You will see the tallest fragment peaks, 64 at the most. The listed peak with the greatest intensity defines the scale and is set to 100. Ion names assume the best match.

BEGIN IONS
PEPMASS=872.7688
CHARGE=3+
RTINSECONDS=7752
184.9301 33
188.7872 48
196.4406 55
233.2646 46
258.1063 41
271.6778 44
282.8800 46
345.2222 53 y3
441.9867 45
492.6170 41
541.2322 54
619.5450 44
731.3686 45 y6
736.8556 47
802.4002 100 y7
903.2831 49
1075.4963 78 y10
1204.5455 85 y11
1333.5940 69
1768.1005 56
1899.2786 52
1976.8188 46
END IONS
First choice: LAGGNDVGIFIAGVQEDSAAEQEGLR, uncertain, 60%; alternatively another sequence or form, uncertain, 40%
Observed mass: 2615.285 Da

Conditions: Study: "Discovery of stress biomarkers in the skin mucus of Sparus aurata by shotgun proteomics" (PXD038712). The sample originates from Sparus aurata. Sample conditions: material: skin mucus; treatment: hypoxia. Digestion enzyme: trypsin. What were the spectra measured on? Q Exactive.